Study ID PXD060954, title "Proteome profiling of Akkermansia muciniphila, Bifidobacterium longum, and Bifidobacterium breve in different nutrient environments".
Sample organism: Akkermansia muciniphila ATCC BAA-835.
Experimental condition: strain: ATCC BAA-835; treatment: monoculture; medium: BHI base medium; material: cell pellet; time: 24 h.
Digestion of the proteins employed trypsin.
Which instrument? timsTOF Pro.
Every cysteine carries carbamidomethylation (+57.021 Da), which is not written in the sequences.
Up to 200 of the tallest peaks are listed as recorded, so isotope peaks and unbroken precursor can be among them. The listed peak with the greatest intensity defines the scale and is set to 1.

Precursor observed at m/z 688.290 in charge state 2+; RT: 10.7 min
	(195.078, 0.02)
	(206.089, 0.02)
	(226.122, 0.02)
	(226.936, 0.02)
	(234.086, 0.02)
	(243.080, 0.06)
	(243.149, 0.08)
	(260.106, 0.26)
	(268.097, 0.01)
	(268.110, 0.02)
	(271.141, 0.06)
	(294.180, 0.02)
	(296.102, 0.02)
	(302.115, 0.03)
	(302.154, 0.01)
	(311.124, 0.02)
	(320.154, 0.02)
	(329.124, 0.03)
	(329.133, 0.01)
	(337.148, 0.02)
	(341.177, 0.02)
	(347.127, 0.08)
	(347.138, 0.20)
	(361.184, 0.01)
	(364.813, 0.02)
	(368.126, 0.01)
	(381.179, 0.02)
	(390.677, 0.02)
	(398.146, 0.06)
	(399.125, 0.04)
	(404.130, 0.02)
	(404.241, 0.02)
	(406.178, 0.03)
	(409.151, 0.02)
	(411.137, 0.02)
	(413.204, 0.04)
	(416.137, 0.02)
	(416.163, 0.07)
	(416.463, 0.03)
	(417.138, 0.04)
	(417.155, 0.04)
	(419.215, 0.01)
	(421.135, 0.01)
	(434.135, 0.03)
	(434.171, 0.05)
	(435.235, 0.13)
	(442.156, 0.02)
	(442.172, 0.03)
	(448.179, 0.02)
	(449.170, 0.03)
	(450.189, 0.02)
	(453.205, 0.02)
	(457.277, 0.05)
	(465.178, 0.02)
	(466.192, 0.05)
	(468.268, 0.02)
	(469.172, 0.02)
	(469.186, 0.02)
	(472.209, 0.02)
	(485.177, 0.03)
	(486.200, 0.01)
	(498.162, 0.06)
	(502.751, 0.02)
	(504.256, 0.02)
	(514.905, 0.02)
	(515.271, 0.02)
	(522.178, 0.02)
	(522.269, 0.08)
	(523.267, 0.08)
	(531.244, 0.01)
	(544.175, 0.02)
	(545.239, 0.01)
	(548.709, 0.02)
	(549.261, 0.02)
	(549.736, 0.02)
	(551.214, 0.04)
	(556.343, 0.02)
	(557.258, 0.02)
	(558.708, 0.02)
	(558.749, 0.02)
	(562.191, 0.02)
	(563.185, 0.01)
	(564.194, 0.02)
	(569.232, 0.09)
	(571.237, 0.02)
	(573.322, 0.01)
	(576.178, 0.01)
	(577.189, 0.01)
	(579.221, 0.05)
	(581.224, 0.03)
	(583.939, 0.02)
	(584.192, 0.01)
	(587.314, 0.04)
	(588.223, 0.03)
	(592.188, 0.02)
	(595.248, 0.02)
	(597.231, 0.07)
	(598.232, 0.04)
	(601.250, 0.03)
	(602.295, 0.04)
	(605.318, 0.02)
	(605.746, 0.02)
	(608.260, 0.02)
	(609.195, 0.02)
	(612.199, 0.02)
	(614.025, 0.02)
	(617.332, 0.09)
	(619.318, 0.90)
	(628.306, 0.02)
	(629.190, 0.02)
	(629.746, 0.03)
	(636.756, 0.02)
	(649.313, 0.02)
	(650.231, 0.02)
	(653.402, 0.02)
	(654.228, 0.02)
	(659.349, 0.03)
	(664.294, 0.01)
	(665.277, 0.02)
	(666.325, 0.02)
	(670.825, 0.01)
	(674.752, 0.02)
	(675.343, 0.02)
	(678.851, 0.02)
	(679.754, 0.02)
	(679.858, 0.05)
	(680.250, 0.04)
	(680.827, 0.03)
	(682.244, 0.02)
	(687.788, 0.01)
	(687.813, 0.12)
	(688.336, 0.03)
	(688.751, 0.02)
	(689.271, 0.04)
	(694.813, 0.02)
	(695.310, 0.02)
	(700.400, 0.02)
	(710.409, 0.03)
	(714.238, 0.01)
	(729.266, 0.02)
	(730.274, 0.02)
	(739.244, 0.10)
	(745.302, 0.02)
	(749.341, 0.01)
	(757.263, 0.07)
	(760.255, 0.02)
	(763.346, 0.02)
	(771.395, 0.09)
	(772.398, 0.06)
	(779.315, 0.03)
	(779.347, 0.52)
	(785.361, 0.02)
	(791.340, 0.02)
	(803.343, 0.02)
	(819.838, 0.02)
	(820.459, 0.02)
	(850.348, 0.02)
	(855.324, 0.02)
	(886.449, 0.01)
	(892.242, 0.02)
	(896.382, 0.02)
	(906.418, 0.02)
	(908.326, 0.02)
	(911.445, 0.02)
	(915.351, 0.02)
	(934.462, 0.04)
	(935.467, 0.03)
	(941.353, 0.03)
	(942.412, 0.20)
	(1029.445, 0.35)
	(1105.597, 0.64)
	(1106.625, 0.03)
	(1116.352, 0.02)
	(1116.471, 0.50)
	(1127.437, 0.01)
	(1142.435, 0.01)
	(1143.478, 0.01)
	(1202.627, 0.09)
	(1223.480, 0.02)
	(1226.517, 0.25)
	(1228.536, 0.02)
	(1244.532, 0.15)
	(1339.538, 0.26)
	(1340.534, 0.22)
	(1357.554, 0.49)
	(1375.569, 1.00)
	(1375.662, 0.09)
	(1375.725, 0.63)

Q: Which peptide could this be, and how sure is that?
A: MQSSYCPSPYR
Estimated confidence: confident

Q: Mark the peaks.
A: prec = 1375.569, y_5 = 619.318, y_6 = 779.347, y_9 = 1116.471, y_8 = 1029.445, b_2 = 260.106, y_10-H2O = 1226.517, y_7 = 942.412, b_3 = 347.138, y_10 = 1244.532, y_3 = 435.235, b_6-H2O = 739.244, y_4 = 522.269, b_6 = 757.263, b_4-H2O = 416.163, b_5 = 597.231, b_2-NH3 = 243.080, internal-SSYC = 498.162, internal-QSSY = 466.192, b_5-H2O = 579.221, b_4 = 434.171, b_4-NH3 = 417.138, b_5 13C = 598.232, y_5-NH3 = 602.295, b_3-H2O = 329.124, a_4 = 406.178, b_8 = 941.353, internal-CPSP = 442.172, y_4-H2O = 504.256, a_6 = 729.266, y_9++ = 558.749, y_9-H2O++ = 549.736

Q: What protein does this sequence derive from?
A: 4-hydroxy-3-methylbut-2-en-1-yl diphosphate synthase (flavodoxin) (ispG, B2UKT9), residues 1 to 11.

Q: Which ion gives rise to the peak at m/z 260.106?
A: The ion observed at m/z 260.106 is b_2. It represents the first 2 residues (MQ), charge 1+.

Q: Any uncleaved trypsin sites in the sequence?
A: Zero missed sites.

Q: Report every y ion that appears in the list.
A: y3, y4, y5, y6, y7, y8, y9 and y10.